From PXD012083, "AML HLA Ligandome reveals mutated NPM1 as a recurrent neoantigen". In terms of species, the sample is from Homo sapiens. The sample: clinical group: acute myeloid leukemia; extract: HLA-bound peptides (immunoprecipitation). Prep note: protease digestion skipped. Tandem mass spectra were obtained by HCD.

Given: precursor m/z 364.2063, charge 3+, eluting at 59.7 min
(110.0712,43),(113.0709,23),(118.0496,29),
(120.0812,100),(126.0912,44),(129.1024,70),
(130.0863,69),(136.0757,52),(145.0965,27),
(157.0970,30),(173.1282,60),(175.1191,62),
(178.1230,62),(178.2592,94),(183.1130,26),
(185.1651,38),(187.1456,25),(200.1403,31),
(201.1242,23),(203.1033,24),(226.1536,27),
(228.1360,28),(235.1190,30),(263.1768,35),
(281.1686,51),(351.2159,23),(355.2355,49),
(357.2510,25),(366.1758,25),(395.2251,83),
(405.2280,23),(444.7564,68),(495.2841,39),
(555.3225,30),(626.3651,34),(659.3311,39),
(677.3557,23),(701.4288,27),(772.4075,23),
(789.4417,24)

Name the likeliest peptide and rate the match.
TTVLDVMRR
Estimated probability: 99%

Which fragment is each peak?
395.23 y(6) 2+, 444.76 y(7) 2+, 175.12 y(1), 281.17 y(4) 2+, 495.28 y(8) 2+, 659.33 y(5)-NH3, 203.10 b(2), 789.44 y(6), 772.41 y(6)-NH3

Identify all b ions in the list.
b2.